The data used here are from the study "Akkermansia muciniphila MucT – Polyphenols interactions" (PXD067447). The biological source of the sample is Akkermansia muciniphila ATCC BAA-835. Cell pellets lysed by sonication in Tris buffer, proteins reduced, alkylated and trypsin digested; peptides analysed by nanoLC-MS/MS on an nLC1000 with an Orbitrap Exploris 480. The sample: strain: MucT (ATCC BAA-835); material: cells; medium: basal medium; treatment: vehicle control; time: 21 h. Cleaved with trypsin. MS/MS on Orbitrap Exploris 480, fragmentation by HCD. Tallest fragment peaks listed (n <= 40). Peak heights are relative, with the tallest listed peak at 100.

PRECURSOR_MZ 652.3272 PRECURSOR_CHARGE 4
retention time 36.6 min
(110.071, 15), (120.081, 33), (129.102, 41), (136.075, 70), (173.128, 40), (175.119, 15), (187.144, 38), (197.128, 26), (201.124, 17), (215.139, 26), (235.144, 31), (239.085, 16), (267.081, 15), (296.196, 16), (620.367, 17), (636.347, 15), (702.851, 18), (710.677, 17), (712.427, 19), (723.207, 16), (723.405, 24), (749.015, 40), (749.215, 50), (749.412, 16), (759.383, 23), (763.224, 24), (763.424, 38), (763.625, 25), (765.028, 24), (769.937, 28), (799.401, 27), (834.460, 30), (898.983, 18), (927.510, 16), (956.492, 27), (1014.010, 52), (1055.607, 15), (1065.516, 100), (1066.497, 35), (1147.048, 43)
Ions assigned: 175.119 is y1 +R; 636.347 is y6; 799.401 is y7 +Y; 927.510 is y8 +K; 1055.607 is y9 +K; 620.367 is y11^2+ +AL; 712.427 is y13^2+ +AL; 769.937 is y14^2+ +D; 834.460 is y15^2+ +E; 898.983 is y16^2+ +E; 956.492 is y17^2+ +D; 1014.010 is y18^2+ +D; 1065.516 is y19^2+ +C; 710.677 is y19^3+; 1147.048 is y20^2+ +Y; 765.028 is y20^3+; 215.139 is b2 +IT; 197.128 is b2-18; 296.196 is b3-18; 187.144 is a2; 173.128 is int. TV-28; 201.124 is int. TV; 239.085 is int. YC-28; 267.081 is int. YC; 120.081 is imm F; 136.075 is imm Y
Top candidate: ITVYCDDEEDALALKKYFGGTVR
Reliability: firm, 99%
Other contenders: none
PTMs: none; Theoretical neutral mass: 2605.2734 Da; Precursor error: +2.4 ppm; Explained intensity: 66%; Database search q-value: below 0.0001; Protein: Ribosomal L11 methyltransferase (Amuc_1619, B2ULZ5); Residues: 40-62; Species: Akkermansia muciniphila; Precursor neutral mass: 2605.280 Da; Order not shown by the fragments: I1-T2, A11-L12, A13-L14, F18-V22